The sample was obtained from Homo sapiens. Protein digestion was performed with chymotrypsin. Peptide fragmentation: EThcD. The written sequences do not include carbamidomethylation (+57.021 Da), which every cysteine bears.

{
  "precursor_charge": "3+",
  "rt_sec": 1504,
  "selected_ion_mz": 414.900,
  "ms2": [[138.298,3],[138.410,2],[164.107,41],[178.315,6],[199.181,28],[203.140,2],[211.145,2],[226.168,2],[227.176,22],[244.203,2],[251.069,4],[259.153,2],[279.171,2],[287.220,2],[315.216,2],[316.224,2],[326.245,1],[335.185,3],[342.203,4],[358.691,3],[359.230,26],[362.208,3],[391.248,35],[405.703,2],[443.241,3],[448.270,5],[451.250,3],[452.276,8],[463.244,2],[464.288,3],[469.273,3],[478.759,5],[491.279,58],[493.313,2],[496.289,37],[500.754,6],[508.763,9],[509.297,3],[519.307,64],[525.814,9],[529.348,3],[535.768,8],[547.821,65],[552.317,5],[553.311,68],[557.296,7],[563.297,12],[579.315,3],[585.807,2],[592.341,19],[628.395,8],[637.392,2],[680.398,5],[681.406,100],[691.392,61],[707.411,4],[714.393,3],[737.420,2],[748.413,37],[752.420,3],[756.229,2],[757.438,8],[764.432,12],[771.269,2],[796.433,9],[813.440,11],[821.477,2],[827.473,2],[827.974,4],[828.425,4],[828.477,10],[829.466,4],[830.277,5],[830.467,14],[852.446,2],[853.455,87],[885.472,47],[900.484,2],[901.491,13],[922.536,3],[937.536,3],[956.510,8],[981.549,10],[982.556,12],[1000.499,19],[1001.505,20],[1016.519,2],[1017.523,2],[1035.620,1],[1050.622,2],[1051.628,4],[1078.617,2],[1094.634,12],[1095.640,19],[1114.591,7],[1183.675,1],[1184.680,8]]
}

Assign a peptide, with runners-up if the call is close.
ILDHGKDGKIF
Probability: 0.99
Next best: none

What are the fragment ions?
199.181 = a2, 227.176 = b2, 244.203 = c2, 279.171 = y2, 342.203 = b3, 359.230 = c3, 391.248 = z3, 443.241 = z8++, 448.270 = z4, 451.250 = y8++, 464.288 = y4, 491.279 = c9++, 496.289 = c4, 500.754 = z9++, 508.763 = y9++, 547.821 = c10++, 553.311 = c5, 557.296 = z10++, 563.297 = z5, 579.315 = y5, 680.398 = c6-H, 681.406 = c6, 691.392 = z6, 707.411 = y6, 748.413 = z7, 764.432 = y7, 796.433 = c7, 852.446 = c8-H, 853.455 = c8, 885.472 = z8, 901.491 = y8, 981.549 = c9, 982.556 = c9 iso1, 1000.499 = z9, 1001.505 = z9+H, 1016.519 = y9, 1094.634 = c10, 1114.591 = z10+H

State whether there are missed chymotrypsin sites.
Uncut after L2; total 1.

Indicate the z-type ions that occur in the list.
z3, z4, z5, z6, z7, z8, z9 and z10.

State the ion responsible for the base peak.
The ion c6 gives the peak at m/z 681.406; it corresponds to the first 6 residues (ILDHGK), charge 1+.